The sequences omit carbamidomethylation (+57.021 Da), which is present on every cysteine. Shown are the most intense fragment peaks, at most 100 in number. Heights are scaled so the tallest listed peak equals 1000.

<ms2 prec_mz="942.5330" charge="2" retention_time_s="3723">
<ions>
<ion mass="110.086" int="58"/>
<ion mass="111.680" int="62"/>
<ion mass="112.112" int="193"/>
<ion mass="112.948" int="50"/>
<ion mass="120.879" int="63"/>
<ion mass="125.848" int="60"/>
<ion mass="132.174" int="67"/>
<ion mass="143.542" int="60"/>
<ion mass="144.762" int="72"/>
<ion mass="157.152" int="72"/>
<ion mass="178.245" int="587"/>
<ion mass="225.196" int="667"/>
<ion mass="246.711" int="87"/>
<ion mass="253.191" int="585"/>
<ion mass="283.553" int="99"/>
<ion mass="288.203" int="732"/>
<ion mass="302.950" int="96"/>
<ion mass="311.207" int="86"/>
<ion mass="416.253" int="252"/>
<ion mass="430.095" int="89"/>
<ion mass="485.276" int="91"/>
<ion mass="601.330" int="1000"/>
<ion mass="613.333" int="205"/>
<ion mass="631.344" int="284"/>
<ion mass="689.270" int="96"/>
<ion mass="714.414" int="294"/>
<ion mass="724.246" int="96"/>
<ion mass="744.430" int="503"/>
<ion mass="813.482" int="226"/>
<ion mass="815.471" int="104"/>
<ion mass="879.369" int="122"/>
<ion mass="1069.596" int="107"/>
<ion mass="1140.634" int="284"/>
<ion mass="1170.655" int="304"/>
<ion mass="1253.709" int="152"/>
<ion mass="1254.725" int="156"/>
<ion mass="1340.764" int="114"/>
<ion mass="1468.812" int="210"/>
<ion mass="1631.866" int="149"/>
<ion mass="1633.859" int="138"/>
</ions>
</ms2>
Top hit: [Delta:H(2)C(2)]-IIYSQLAQQVLPTDLR - 90%
Modifications: an acetaldehyde adduct on the N-terminus
Theoretical neutral mass: 1883.0516 Da
Precursor error: -0.1 ppm
Intensity explained: 73%
Bonds covered: 9 of 15
Source protein: Multifunctional fusion protein (secD, A0A2G9IHK4)
Organism: Prevotella intermedia
Interpreted peaks: y2 = 288.203; y5 = 601.330; y6 = 714.414; y7 = 813.482; y9 = 1069.596; y10 = 1140.634; y11 = 1253.709; y13 = 1468.812; y14 = 1631.866; b2 = 253.191; b3 = 416.253; b5 = 631.344; b6 = 744.430; b7 = 815.471; b10 = 1170.655; b4-H2O = 485.276; b5-H2O = 613.333; a1 = 112.112; a2 = 225.196

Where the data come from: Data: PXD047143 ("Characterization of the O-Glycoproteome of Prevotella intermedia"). Source species: Prevotella intermedia ATCC 25611 = DSM 20706. Recorded for this sample: strain: ATCC 25611. The enzyme used for digestion was trypsin. The spectra were recorded on Orbitrap Fusion Lumos.